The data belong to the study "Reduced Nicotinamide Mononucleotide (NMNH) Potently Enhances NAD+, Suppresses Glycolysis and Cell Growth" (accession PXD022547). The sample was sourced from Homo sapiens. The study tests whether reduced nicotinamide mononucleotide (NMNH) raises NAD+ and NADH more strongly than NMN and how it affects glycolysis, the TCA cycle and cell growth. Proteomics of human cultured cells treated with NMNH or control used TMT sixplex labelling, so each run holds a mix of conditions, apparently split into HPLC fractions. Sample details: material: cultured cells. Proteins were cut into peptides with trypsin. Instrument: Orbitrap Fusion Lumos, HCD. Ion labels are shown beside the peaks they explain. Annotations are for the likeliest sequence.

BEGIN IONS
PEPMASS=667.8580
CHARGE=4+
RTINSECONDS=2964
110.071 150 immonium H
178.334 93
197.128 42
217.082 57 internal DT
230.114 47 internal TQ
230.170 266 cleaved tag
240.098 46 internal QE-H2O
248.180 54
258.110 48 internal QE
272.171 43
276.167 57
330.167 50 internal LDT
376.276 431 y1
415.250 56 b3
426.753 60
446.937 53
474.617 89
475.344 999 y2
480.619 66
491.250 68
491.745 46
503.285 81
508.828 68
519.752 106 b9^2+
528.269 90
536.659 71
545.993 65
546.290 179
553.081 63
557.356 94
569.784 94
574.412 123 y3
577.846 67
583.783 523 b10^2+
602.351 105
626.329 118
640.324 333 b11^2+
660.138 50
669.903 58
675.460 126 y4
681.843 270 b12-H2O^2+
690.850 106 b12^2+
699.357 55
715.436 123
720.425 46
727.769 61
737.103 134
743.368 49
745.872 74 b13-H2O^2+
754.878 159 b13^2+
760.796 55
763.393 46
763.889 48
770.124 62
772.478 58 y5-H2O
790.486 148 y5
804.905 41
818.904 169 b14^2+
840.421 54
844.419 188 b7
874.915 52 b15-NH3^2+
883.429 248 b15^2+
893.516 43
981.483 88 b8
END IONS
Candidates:
#1 (tmt)-GAGM(ox)PGQHGQITQQELDTVVK(tmt) (0.50)
#2 (tmt)-GAGMP(ox)GQHGQITQQELDTVVK(tmt) (0.45)
The peaks do not settle the modification site.
Protein match: Protein ERGIC-53 (LMAN1, P49257)
Neutral mass: 2667.403 Da